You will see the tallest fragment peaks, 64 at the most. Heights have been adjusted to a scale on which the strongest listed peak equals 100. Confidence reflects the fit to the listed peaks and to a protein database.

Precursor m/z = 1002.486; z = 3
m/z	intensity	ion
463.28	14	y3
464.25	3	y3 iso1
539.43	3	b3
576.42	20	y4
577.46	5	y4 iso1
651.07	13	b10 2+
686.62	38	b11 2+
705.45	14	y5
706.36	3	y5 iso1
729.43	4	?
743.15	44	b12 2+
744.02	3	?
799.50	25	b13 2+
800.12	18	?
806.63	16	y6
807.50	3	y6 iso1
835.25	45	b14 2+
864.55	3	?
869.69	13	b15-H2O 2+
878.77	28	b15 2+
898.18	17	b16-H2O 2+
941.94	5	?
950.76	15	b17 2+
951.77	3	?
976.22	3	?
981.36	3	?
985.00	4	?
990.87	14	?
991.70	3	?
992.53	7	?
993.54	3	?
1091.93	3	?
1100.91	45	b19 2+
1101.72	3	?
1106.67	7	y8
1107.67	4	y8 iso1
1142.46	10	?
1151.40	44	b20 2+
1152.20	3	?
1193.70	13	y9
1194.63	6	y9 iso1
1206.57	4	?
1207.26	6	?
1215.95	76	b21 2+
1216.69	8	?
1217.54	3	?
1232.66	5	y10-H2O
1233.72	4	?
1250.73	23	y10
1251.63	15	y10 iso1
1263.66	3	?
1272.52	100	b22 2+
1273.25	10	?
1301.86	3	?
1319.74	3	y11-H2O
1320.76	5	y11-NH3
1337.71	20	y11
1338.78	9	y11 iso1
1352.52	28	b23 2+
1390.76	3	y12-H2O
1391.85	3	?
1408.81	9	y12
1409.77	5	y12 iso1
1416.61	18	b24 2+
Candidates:
#1 (+229.16)-GHDAPMIAYDALLASGSNWTELC(+57.02)QR | very strong
Elemental formula: C127[13C]4H202N35[15N]O41S2
Theoretical neutral mass: 3004.4374 Da
Cleavages seen: 15 of 24
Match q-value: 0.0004
Protein match: Inactive ADP-ribosyltransferase ARH2 (Adprhl1, Q8BGK2)
Measured neutral mass: 3004.436 Da
Residues the ladder does not order: G1-D3, A4-D10, N18-W19

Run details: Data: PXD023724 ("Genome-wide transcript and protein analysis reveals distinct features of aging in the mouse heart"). Species of origin: Mus musculus. The sample: strain: Diversity Outbred; material: heart; mixed in run: 10 mice of ages 6, 12 and 18 months, both sexes. Digestion enzyme: trypsin. Instrument = Orbitrap Fusion; fragmentation = CID. Fragments were measured at unit resolution, so match them within 0.5 m/z.